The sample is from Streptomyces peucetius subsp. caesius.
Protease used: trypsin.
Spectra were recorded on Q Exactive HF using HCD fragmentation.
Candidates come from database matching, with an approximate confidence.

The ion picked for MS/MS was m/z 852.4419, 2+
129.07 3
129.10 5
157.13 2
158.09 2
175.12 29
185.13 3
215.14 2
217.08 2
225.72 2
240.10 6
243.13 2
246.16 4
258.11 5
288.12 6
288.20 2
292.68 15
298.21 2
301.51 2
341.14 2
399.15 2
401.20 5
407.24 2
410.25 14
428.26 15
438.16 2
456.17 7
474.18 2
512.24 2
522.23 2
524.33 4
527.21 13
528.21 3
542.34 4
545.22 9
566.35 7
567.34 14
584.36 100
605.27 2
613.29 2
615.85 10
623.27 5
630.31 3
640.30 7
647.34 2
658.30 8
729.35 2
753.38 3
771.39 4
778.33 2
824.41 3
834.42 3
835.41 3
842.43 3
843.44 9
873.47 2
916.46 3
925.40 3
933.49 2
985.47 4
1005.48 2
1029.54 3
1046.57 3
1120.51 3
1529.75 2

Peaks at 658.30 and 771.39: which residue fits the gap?
A gap of 113.09 fits leucine or isoleucine (L/I), residue mass 113.08.

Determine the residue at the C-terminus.
R, that is, arginine.

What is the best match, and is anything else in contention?
EQTDAIIAYDPGVRR
Certainty: 0.99
Close rivals: none

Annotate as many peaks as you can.
| m/z | ion |
|---|---|
| 584.36 | y5 |
| 175.12 | y1 |
| 567.34 | y5-NH3 |
| 410.25 | internal-PGVR |
| 527.21 | b5-H2O |
| 615.85 | y11++ |
| 545.22 | b5 |
| 843.44 | p-H2O++ |
| 658.30 | b6 |
| 640.30 | b6-H2O |
| 456.17 | b4-H2O |
| 240.10 | b2-H2O |
| 288.12 | internal-TDA |
| 258.11 | b2 |
| 401.20 | internal-TDAI |
| 771.39 | b7 |
| 842.43 | b8 |
| 1046.57 | y9 |
| 753.38 | b7-H2O |
| 1120.51 | b10 |
| 1029.54 | y9-NH3 |
| 185.13 | internal-AI |
| 824.41 | b8-H2O |
| 916.46 | y8-NH3 |
| 630.31 | a6 |
| 217.08 | internal-TD |
| 1005.48 | b9 |
| 341.14 | b3-H2O |
| 157.13 | internal-AI-CO |
| 1529.75 | b14 |
| 933.49 | y8 |
| 158.09 | y1-NH3 |
| 474.18 | b4 |
| 298.21 | internal-AII |